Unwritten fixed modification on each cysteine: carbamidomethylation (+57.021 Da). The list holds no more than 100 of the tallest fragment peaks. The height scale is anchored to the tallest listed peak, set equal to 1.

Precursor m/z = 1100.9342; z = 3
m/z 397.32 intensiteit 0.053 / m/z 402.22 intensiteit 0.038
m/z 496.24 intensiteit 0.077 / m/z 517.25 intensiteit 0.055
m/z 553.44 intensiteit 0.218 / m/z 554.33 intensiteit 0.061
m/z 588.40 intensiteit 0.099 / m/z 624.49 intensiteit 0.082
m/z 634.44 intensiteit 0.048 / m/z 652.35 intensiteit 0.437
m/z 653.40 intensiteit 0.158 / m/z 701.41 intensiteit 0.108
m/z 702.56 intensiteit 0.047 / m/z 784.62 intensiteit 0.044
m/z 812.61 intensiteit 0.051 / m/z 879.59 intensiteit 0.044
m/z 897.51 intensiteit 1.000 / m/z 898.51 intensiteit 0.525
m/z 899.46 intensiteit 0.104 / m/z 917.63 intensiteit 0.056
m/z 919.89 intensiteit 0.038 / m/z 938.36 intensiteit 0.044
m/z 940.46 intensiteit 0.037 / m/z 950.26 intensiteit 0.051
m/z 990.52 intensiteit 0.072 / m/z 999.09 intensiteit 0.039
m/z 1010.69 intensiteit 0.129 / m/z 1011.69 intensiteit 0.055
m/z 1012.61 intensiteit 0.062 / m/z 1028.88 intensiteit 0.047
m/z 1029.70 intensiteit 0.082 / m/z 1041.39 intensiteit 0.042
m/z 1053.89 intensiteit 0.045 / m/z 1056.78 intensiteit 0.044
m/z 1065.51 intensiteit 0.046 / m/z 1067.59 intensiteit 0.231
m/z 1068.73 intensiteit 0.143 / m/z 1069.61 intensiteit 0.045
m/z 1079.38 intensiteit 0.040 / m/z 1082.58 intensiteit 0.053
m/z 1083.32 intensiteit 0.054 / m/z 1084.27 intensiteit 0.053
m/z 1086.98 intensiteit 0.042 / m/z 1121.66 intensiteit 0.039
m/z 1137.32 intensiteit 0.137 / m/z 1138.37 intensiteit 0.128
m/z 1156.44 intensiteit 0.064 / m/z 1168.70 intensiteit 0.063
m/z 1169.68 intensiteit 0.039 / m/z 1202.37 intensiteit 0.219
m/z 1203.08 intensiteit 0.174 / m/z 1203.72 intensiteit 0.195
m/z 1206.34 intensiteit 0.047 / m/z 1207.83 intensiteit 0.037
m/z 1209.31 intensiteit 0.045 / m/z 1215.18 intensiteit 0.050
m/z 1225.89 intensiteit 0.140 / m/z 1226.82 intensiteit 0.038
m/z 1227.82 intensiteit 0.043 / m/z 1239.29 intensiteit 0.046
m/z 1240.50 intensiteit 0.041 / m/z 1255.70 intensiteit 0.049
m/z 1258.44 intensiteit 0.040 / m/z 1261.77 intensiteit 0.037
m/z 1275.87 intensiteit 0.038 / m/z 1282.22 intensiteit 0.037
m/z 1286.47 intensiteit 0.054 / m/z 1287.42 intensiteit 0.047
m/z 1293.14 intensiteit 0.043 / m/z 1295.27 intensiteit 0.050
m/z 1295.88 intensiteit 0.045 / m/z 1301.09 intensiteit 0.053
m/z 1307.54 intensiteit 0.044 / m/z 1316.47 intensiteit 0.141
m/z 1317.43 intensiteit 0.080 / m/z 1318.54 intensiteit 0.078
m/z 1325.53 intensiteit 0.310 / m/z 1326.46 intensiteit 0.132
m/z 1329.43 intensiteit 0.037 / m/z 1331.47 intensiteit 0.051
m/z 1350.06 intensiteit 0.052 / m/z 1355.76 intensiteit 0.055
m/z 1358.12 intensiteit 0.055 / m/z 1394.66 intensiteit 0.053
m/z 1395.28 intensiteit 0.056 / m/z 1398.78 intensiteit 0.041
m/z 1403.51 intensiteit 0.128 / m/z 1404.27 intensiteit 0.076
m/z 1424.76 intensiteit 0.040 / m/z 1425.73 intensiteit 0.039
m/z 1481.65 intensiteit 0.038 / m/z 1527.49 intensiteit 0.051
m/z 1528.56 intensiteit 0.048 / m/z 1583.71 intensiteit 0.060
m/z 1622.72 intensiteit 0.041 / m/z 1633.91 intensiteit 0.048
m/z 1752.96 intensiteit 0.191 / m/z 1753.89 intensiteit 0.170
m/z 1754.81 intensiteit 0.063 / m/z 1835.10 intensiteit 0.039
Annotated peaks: {"402.22": "y4", "517.25": "y5 +D", "588.40": "y6 +A", "701.41": "y7 +I", "897.51": "y9 +PV", "1010.69": "y10 +I", "1067.59": "y11 +G", "1168.70": "y12 +T", "1225.89": "y13 +G", "1325.53": "y27++", "1403.51": "y29++ +GV", "397.32": "b4", "496.24": "b5 +V", "553.44": "b6 +G", "652.35": "b7 +V", "990.52": "b10 +PQI", "1261.77": "b13 +TAV", "1633.91": "b17", "917.63": "b19++ +EA", "1203.08": "b25++", "879.59": "y9-H2O", "1203.72": "y25-H2O++", "1316.47": "y27-H2O++", "634.44": "b7-H2O", "1029.70": "b21-H2O++", "1137.32": "b24-H2O++", "624.49": "a7", "554.33": "b6 M+1", "653.40": "b7 M+1", "702.56": "y7 M+1", "898.51": "y9 M+1", "1011.69": "y10 M+1", "1068.73": "y11 M+1", "1169.68": "y12 M+1", "1226.82": "y13 M+1"}
Rank 1: (+26.02)-IVTGVGVPQITAVSDAVEALEGTGIPVIADGGIR (0.90)
Modifications: an acetaldehyde adduct on the N-terminus
Theoretical neutral mass: 3299.7977 Da
Precursor mass error: -5.1 ppm
Share of listed intensity explained: 58%
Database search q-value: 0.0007
Observed mass: 3299.781 Da
Residues whose order the peaks leave open: I1-G4, P8-I10, T11-V13, S14-V17, E18-A19, L20-E21, P26-V27, G31-R34

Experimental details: Enzymatic digestion was performed using trypsin. What were the spectra measured on? LTQ Orbitrap Velos. Low-resolution MS/MS; allow 0.5 m/z on fragment masses.